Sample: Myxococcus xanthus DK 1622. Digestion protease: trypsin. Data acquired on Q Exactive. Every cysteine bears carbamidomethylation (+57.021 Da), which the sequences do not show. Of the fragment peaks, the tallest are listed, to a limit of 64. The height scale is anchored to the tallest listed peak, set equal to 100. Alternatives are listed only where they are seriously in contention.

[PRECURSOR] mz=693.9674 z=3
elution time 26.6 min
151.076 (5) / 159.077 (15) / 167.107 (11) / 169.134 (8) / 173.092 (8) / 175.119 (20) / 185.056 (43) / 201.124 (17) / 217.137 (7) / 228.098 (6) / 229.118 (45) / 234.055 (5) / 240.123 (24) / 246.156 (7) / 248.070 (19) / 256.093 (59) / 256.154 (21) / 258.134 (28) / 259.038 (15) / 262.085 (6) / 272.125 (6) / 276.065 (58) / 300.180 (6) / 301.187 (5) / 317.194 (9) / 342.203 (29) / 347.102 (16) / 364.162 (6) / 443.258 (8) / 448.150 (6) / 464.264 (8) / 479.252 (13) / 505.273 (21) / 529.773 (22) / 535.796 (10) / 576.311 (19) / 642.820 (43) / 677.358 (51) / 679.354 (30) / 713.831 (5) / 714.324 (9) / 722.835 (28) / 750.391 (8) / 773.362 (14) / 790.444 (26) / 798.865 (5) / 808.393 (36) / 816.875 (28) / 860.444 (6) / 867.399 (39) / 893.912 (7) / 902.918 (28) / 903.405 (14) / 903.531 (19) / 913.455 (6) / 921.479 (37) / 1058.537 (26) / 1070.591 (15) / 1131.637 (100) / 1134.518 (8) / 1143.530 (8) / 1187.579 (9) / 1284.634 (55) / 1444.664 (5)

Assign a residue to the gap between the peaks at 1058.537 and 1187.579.
Peak-to-peak difference 129.042; matches glutamate (E), residue mass 129.043.

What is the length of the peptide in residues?
Residues: 18.

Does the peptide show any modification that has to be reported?
None to report.

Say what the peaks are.
175.119: y1 | 246.156: y2 | 317.194: y3 | 464.264: y4 | 679.354: y6 | 808.393: y7 | 921.479: y8 | 1058.537: y9 | 529.773: y9++ | 1187.579: y10 | 1284.634: y11 | 642.820: y11++ | 1444.664: y12 | 722.835: y12++ | 773.362: y13++ | 816.875: y14++ | 867.399: y15++ | 902.918: y16++ | 276.065: b2 | 347.102: b3 | 448.150: b4 | 713.831: y12-H2O++ | 714.324: y12-NH3++ | 893.912: y16-H2O++ | 248.070: a2 | 173.092: internal-AT | 262.085: internal-TC | 364.162: internal-PEH

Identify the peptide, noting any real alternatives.
DCATSTCPEHLESQFAAR
P(correct): 0.99

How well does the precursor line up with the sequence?
The theoretical m/z is 693.9668, which gives an error of +0.9 ppm.

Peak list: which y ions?
y1, y2, y3, y4, y6, y7, y8, y9, y10, y11, y12, y13, y14, y15 and y16.